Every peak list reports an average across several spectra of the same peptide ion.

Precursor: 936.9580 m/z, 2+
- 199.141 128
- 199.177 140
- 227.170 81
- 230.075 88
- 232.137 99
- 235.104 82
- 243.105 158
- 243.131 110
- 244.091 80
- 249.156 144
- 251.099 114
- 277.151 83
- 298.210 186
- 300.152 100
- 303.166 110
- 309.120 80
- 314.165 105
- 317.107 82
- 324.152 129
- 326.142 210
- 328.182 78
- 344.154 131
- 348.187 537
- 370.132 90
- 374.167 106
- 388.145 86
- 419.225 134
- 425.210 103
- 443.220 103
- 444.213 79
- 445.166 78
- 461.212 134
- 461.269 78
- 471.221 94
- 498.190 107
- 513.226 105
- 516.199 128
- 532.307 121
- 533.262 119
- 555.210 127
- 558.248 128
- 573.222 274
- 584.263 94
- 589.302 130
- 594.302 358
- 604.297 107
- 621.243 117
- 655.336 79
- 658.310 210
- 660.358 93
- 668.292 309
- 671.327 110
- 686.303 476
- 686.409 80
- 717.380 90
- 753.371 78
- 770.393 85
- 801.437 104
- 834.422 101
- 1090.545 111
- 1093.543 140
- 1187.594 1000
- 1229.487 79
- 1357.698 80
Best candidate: GGDSAGAGLPPEFLAATEGR (99%)
Molecular formula: C80H125N23O29
Calculated monoisotopic mass: 1871.9014 Da
Peak identities:
1187.594  y11
686.303  b9
594.302  y11(2+)
668.292  b9-18
573.222  b8
658.310  a9
344.154  y3-17
324.152  int(PPE)
516.199  b7
555.210  b8-18
533.262  y5
1090.545  y10
498.190  b7-18
604.297  y6
374.167  int(PEF)
232.137  y2
471.221  int(PPEF)
717.380  y7
370.132  b5-18
230.075  b3
388.145  b5
770.393  y16-17(2+)
317.107  b4
1357.698  y13
444.213  y4-18
655.336  int(PPEFLA)
445.166  b6

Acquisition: The analysed material came from Zea mays. Tandem mass spectra were obtained by CID.